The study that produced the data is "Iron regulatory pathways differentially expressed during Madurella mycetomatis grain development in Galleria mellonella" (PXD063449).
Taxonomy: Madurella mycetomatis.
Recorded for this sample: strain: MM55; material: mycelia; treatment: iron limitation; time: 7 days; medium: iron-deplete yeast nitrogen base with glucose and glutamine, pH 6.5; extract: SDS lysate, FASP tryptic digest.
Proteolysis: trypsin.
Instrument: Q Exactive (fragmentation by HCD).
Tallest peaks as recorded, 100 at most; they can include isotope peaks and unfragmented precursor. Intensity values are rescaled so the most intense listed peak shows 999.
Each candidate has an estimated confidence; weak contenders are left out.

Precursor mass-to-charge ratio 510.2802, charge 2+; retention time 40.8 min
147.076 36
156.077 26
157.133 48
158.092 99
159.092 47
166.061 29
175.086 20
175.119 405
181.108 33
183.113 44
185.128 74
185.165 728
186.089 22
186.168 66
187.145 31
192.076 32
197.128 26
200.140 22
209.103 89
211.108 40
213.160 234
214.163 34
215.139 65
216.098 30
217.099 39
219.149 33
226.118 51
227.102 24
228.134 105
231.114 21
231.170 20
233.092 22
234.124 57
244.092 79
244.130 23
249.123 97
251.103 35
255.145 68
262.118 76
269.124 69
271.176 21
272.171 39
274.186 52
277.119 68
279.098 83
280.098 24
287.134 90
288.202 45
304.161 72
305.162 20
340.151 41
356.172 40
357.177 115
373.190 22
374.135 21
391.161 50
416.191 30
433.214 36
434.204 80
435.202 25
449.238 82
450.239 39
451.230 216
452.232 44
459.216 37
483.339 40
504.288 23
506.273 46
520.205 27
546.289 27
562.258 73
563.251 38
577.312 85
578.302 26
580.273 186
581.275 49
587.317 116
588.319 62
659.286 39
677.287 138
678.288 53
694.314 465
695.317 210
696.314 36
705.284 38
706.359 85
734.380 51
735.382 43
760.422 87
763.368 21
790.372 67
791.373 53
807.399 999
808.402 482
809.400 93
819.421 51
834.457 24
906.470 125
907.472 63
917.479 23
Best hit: LVLNEFER
How sure: 99%
PTMs: none; Bond coverage: 7 of 7; Protein match: Fatty acid synthase subunit beta (MMYC01_208574, A0A175W241); Location: 104-111; Species: Madurella mycetomatis; Measured neutral mass: 1018.546 Da; Order taken from the database: none
Identified fragments: 175.119 is y1, 304.161 is y2, 451.230 is y3, 580.273 is y4, 694.314 is y5, 807.399 is y6, 906.470 is y7, 213.160 is b2, 158.092 is y1-NH3, 287.134 is y2-NH3, 434.204 is y3-NH3, 562.258 is y4-H2O, 563.251 is y4-NH3, 677.287 is y5-NH3, 790.372 is y6-NH3, 185.165 is a2, 200.140 is internal LN-CO, 216.098 is internal NE-CO, 228.134 is internal LN, 244.092 is internal NE, 249.123 is internal EF-CO, 277.119 is internal EF, 357.177 is internal LNE, 391.161 is internal NEF, 520.205 is internal NEFE, 186.168 is a2 M+1, 214.163 is b2 M+1, 305.162 is y2 M+1, 452.232 is y3 M+1, 581.275 is y4 M+1, 678.288 is y5-NH3 M+1, 695.317 is y5 M+1, 696.314 is y5 M+2, 791.373 is y6-NH3 M+1, 808.402 is y6 M+1, 809.400 is y6 M+2, 907.472 is y7 M+1